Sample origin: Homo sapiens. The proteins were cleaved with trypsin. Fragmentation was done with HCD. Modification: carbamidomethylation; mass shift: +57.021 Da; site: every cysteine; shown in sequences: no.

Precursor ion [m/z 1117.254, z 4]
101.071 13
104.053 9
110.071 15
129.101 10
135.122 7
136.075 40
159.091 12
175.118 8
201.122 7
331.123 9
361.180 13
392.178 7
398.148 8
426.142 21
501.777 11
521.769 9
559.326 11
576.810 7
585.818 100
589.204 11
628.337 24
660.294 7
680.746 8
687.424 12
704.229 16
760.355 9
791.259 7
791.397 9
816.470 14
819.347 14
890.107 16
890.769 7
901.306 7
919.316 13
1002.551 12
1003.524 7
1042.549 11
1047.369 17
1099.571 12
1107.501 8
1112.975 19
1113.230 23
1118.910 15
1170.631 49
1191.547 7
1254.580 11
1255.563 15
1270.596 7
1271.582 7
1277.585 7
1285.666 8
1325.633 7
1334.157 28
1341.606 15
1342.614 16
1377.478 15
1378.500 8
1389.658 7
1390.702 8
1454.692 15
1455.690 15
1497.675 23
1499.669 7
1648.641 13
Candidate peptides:
1) (ac)-MDHYDSQQTNDYMQPEEDWDRDLLLDPAWEKQQRK, probability 90%
Chemical formula: C192H281N53O67S2; Monoisotopic mass: 4464.9652 Da; Explained intensity: 63%; Precursor neutral mass: 4464.987 Da; Stretches of unproven order: M1-H3, T9-D11, Y12-Q14, P15-L25, P27-A28, Q32-K35
Identified fragments: 101.07 (imm. Q); 104.05 (imm. M); 110.07 (imm. H); 129.10 (y1-H2O); 136.08 (imm. Y); 159.09 (imm. W); 331.12 (internal-DSQ); 398.15 (a3); 426.14 (b3); 501.78 (y7(2+)); 559.33 (y4); 576.81 (y9-H2O(2+)); 585.82 (y9(2+)); 589.20 (b4); 680.75 (b11-NH3(2+)); 687.42 (y5); 704.23 (b5); 791.26 (b6); 816.47 (y6); 901.31 (b7-H2O); 919.32 (b7); 1002.55 (y7); 1047.37 (b8); 1112.98 (precursor-NH3(4+)); 1113.23 (precursor-NH3(4+) iso1); 1170.63 (y9); 1285.67 (y10); 1325.63 (y21-NH3(2+)); 1334.16 (y21(2+)); 1377.48 (b11); 1389.66 (y22-NH3(2+)); 1454.69 (y23-H2O(2+)); 1648.64 (b26(2+))